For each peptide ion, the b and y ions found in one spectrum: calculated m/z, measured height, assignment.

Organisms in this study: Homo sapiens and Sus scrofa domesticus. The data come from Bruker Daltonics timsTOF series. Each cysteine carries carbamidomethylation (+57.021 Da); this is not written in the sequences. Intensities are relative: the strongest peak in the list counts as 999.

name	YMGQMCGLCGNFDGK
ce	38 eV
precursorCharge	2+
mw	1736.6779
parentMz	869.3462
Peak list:
319.1612; 554 (y3),
352.1326; 999 (b3),
480.1911; 324 (b4),
580.2725; 891 (y5),
611.2316; 338 (b5),
637.2940; 635 (y6),
771.2623; 770 (b6),
828.2838; 594 (b7),
910.4088; 405 (y8),
941.3678; 310 (b8),
967.4302; 270 (y9)
//

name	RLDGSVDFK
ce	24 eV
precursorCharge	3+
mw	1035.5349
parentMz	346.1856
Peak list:
270.1924; 351 (b2),
294.1812; 438 (y2),
385.2194; 999 (b3),
409.2082; 555 (y3),
442.2408; 692 (b4),
508.2766; 324 (y4),
529.2729; 348 (b5),
595.3086; 144 (y5),
628.3413; 180 (b6),
652.3301; 227 (y6)
//

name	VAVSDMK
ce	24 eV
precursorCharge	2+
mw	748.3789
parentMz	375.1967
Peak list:
278.1533; 824 (y2),
393.1802; 423 (y3),
480.2122; 999 (y4),
579.2807; 370 (y5),
650.3178; 824 (y6)
//

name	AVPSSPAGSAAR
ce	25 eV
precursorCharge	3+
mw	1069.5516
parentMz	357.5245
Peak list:
315.1719; 245 (y7++),
355.1976; 294 (b4),
442.2296; 999 (b5),
461.2467; 916 (y5),
532.2838; 754 (y6),
539.2824; 206 (b6),
629.3365; 299 (y7),
716.3686; 186 (y8)
//